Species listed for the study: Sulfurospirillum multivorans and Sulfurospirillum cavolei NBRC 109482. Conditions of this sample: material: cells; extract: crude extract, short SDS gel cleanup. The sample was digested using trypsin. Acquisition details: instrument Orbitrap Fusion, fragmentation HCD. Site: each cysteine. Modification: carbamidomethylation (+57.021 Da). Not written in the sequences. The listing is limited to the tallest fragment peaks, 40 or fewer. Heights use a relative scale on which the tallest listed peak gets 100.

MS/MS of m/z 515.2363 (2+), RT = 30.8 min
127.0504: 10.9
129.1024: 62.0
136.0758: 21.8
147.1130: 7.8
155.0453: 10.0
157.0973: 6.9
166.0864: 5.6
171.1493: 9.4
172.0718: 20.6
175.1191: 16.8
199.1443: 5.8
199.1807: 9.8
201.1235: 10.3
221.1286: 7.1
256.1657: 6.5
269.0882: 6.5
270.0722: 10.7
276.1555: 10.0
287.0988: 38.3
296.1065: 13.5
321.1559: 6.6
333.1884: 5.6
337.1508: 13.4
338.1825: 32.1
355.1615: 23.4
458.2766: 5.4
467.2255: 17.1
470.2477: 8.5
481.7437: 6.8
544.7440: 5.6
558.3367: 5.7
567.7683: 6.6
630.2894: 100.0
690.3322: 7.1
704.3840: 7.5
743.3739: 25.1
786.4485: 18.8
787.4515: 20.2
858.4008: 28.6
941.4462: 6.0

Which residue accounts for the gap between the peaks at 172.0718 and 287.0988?
A residue mass of 115.0269, that of aspartate (D), matches the observed gap of 115.0270.

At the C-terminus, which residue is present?
Arginine (R)

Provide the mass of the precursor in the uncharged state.
Evaluating 2 × (m/z − 1.00728) gives 1028.458 Da.

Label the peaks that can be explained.
175.1191,y1 +R
338.1825,y2 +Y
467.2255,y3 +E
630.2894,y4 +Y
743.3739,y5 +I
858.4008,y6 +D
172.0718,b2 +GN
287.0988,b3 +D
321.1559,y2-NH3
155.0453,b2-NH3
269.0882,b3-H2O
270.0722,b3-NH3
136.0758,immonium Y

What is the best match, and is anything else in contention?
GNDIYEYR
ID confidence: 99%

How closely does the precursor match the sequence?
Expected m/z 515.2354; deviation +1.7 ppm.

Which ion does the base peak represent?
The ion observed at m/z 630.2894 is y4. It represents the last 4 residues (YEYR), charge 1+.

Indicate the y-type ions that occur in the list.
y1, y2, y3, y4, y5 and y6.

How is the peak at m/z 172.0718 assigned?
Ion b2 is the peak at m/z 172.0718: the first 2 residues (GN), charge 1+.